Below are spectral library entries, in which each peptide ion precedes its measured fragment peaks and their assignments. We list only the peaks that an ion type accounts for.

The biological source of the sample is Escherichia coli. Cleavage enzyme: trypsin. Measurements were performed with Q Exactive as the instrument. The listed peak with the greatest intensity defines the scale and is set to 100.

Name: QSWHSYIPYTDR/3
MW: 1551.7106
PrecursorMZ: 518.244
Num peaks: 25
110.072 20 H immonium
136.076 44 Y immonium
158.092 5 y1-NH3
159.092 9 W immonium
175.119 44 y1
225.098 6 internal-HS
233.128 21 internal-PY-CO
261.116 5 b4-H2O 2+
261.124 7 internal-PY
273.120 5 y2-NH3
304.632 10 b5-H2O 2+
326.158 35 y5 2+
386.164 6 b6-H2O 2+
391.193 18 y3
521.226 5 b4-H2O
522.210 11 b4-NH3
554.257 31 y4
608.258 5 b5-H2O
609.241 12 b5-NH3
626.267 5 b5
634.282 5 y5-NH3
651.310 100 y5
771.320 10 b6-H2O
772.302 8 b6-NH3
789.332 10 b6
Certainty: 99%